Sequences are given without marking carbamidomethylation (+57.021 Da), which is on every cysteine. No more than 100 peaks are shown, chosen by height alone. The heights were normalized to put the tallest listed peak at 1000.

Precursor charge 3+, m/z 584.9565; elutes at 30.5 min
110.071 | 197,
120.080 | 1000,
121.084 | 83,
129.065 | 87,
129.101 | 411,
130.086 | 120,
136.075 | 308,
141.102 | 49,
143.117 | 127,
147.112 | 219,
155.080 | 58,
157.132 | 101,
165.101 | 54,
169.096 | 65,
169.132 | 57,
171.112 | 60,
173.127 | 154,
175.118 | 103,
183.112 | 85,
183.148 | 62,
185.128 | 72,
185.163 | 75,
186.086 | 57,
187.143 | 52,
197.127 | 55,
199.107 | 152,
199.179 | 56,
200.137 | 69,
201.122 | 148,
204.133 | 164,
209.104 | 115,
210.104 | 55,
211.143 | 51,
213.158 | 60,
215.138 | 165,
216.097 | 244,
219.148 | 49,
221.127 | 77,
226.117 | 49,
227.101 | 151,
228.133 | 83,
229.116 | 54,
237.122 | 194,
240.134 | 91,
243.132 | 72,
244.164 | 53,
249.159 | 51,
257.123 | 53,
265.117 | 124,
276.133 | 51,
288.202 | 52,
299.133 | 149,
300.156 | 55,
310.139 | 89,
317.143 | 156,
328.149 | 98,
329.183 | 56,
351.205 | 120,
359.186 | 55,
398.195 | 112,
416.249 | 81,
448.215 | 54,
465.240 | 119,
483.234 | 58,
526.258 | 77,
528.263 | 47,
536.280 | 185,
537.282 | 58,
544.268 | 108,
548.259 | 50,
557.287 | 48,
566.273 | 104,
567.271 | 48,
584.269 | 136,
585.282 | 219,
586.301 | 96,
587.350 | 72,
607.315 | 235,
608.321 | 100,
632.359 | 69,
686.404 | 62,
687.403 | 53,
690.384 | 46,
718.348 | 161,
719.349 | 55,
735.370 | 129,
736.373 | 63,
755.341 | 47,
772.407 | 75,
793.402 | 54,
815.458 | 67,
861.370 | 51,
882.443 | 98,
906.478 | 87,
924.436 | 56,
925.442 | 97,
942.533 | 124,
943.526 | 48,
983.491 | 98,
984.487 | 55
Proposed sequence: TNTVQPETFQAANFGK
Confidence in the match: 0.99
Lower-ranked matches: none
Molecular formula: C77H117N21O26
Monoisotopic mass: 1751.8479 Da
Mass error: -0.1 ppm
Intensity explained: 43%
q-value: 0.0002
Order taken from the database: T1-N2, V4-Q5, P6-E7
Marked peaks: imm F at 120.08, imm F 13C at 121.08, y1-H2O at 129.10, y1-NH3 at 130.09, y1 at 147.11, y2 at 204.13, b2 at 216.10, AAN internal at 257.12, b3-H2O at 299.13, PET-H2O internal at 310.14, b3 at 317.14, PET internal at 328.15, y3 at 351.21, y4-NH3 at 448.22, y4 at 465.24, b5-H2O at 526.26, y5 at 536.28, y5 13C at 537.28, b5 at 544.27, y10-NH3^2 at 548.26, y6 at 607.32, y6 13C at 608.32, y7-NH3 at 718.35, y7-NH3 13C at 719.35, y7 at 735.37, y7 13C at 736.37, y8 at 882.44, y9 at 983.49, y9 13C at 984.49

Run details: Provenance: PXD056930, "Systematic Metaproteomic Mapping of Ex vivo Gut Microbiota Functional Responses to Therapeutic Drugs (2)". Experimental condition: organism: human gut metagenome; material: feces (ex vivo cultured gut microbiota). Proteolytic enzyme: trypsin. Spectra were recorded on Orbitrap Exploris 480 using HCD fragmentation.